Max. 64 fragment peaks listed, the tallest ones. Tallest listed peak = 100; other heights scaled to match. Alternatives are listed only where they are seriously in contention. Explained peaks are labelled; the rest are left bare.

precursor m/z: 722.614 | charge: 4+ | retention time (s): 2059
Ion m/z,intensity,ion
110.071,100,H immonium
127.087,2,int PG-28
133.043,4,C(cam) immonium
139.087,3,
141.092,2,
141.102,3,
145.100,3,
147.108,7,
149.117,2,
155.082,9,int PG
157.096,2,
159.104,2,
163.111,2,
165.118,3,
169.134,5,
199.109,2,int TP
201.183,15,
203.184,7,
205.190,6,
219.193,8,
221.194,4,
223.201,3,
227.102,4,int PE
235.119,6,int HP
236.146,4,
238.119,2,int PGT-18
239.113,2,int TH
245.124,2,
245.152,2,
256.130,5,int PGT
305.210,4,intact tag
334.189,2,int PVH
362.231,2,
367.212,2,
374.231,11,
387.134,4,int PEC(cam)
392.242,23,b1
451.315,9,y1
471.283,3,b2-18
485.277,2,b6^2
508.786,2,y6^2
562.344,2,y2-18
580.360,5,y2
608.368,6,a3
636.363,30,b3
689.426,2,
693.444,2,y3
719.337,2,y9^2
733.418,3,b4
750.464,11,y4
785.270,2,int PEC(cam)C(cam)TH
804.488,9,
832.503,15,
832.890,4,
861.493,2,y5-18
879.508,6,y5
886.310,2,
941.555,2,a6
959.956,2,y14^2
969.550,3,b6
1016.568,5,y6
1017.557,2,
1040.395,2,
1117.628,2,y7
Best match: (itraq8)-SPFPVHPGTPEC(cam)C(cam)THEGLEK(itraq8) (0.99)
Modifications: an iTRAQ 8-plex tag on the N-terminus, carbamidomethylation on C12, carbamidomethylation on C13 and an iTRAQ 8-plex tag on K20 | Calculated mass: 2886.4254 Da | Matched intensity: 66% | Bonds covered: 12 of 19 | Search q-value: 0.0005 | Neutral mass: 2886.427 Da | Specificity: one end was not made by the enzyme | Residues whose order the peaks leave open: P2-F3, V5-H6, P7-E11

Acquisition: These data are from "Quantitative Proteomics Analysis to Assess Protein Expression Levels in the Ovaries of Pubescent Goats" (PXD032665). Sample source (organism): Capra hircus. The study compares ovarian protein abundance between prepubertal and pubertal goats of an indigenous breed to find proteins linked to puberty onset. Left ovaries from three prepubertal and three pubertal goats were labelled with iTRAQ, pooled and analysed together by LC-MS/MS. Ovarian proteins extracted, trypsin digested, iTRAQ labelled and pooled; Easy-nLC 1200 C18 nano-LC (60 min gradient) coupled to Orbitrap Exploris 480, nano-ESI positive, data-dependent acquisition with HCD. Recorded for this sample: strain: Anhui white goat; material: ovary; itraq mix: prepubertal and pubertal ovaries. Proteins were cut into peptides with trypsin.